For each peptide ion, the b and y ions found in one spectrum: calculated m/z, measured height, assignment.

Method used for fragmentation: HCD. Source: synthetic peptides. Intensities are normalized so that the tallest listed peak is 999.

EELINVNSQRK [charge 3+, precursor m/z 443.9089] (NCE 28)
147.113	28	y1
259.092	111	b2
259.656	11	y4++
303.214	12	y2
316.677	68	y5++
366.212	161	y6++
372.177	11	b3
423.233	999	y7++
431.272	22	y3
479.775	768	y8++
485.261	42	b4
518.305	100	y4
536.317	420	y9++
599.304	3	b5
600.838	34	y10++
632.347	293	y5
731.416	92	y6
812.415	6	b7
845.459	130	y7
958.543	7	y8

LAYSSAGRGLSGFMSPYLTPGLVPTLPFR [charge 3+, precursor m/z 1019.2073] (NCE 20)
175.119	12	y1
185.128	9	b2
348.192	16	b3
365.716	31	y6++
419.240	114	y3
548.829	387	y10++
599.353	116	y11++
634.325	23	b13++
699.845	26	b14++
730.425	568	y6
743.361	77	b15++
785.953	144	y14++
791.888	34	b16++
806.416	27	b8
829.493	173	y7
863.437	13	b9
873.419	105	b17++
929.961	121	b18++
942.577	27	y8
976.521	66	b10
980.485	320	b19++
997.034	8	y18++
999.599	62	y9
1057.522	15	b21++
1063.553	40	b11
1096.651	999	y10
1114.064	26	b22++
1120.575	22	b12
1163.599	60	b23++
1197.699	242	y11
1267.643	68	b13
1310.783	44	y12
1311.199	17	y25++
1319.191	10	b26++
1354.715	12	y26++
1398.683	92	b14
1485.715	161	b15
1570.899	51	y14
1745.832	23	b17
1858.916	22	b18
1959.963	59	b19

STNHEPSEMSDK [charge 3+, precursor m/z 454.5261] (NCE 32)
147.113	759	y1
189.087	490	b2
262.140	408	y2
349.172	999	y3
397.173	304	y7++
440.189	259	b4
480.212	988	y4
530.224	358	y9++
569.231	721	b5
587.246	270	y10++
609.255	483	y5
637.770	171	y11++
696.287	413	y6
793.340	932	y7
882.359	271	b8
922.382	227	y8

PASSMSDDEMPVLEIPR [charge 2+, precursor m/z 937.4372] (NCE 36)
169.097	500	b2
175.119	221	y1
256.129	335	b3
272.172	430	y2
343.161	132	b4
385.256	395	y3
514.298	130	y4
627.382	198	y5
726.451	43	y6
823.504	999	y7
954.544	421	y8
1083.587	379	y9
1198.614	341	y10
1313.641	263	y11
1400.673	415	y12
1531.713	102	y13
1618.745	37	y14

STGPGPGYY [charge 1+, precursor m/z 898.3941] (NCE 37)
182.081	159	y1
189.087	14	b2
246.108	24	b3
343.161	21	b4
345.145	634	y2
400.183	29	b5
402.166	113	y3
499.219	999	y4
554.257	9	b7
556.240	227	y5
653.293	421	y6
710.314	93	y7
717.320	16	b8

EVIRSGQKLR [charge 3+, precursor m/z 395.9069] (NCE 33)
175.119	463	y1
208.653	9	y3++
229.118	26	b2
288.203	346	y2
301.193	11	y5++
344.709	25	y6++
416.298	326	y3
422.759	265	y7++
479.301	999	y8++
498.303	10	b4
528.835	248	y9++
544.357	69	y4
585.336	21	b5
601.378	58	y5
688.410	131	y6
770.416	37	b7

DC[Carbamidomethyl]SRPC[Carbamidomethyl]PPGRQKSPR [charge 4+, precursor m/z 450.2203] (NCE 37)
175.119	204	y1
260.103	27	b4++
272.172	57	y2
276.065	37	b2
359.204	36	y3
414.744	55	y7++
427.228	33	y11+++
463.270	722	y8++
479.261	54	y12+++
487.299	36	y4
508.272	999	y13+++
511.796	598	y9++
519.198	36	b4
561.616	213	y14+++
591.812	71	y10++
615.357	85	y5
640.338	308	y11++
776.281	42	b6

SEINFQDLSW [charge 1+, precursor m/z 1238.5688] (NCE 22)
444.209	110	b4
591.277	268	b5
648.299	369	y5
719.336	290	b6
795.367	151	y6
834.363	600	b7
909.410	136	y7
947.447	999	b8
1022.494	107	y8
1034.479	880	b9

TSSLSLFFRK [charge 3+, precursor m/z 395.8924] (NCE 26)
147.113	187	y1
399.237	209	y6++
450.282	214	y3
455.779	448	y7++
499.295	495	y8++
542.811	659	y9++
597.351	704	y4
710.435	220	y5
797.467	999	y6

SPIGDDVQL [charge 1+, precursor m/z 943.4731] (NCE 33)
132.102	28	y1
185.092	479	b2
260.160	227	y2
298.176	339	b3
355.198	176	b4
470.225	341	b5
585.251	999	b6
684.320	353	b7
812.378	99	b8
856.441	109	y8

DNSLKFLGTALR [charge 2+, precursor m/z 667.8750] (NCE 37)
175.119	243	y1
230.077	423	b2
288.203	19	y2
317.109	363	b3
359.240	33	y3
430.193	23	b4
453.282	78	y8++
460.288	50	y4
509.824	9	y9++
517.309	418	y5
553.340	19	y10++
610.362	29	y11++
630.393	497	y6
705.357	64	b6
777.462	999	y7
818.441	14	b7
875.462	6	b8
905.557	516	y8
1018.641	108	y9
1047.547	5	b10
1105.673	53	y10

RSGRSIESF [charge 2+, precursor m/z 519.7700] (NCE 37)
166.086	999	y1
229.135	266	b4++
244.140	46	b2
253.118	789	y2
272.651	251	b5++
301.162	68	b3
329.193	92	b6++
382.161	22	y3
393.714	900	b7++
437.230	513	b8++
457.263	49	b4
544.295	21	b5
738.378	20	y6
786.422	37	b7
795.400	205	y7
882.432	514	y8

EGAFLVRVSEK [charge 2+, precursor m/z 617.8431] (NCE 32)
147.113	99	y1
187.071	47	b2
258.108	46	b3
276.155	16	y2
363.187	16	y3
405.177	12	b4
462.256	13	y4
489.293	26	y8++
524.811	23	y9++
553.322	44	y10++
618.357	999	y5
717.425	65	y6
830.509	61	y7
977.578	35	y8
1088.573	23	b10

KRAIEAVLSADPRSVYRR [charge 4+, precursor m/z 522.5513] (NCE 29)
175.119	153	y1
311.851	131	y7+++
335.206	67	b6++
384.740	136	b7++
402.883	32	y10+++
440.577	130	y11+++
441.282	50	b8++
467.272	999	y7++
484.798	20	b9++
560.305	52	y9++
577.830	261	b11++
598.367	35	b5
603.821	412	y10++
638.362	40	b17+++
660.363	311	y11++
669.404	95	b6
709.897	50	y12++
745.415	25	y13++
768.473	132	b7
1154.653	20	b11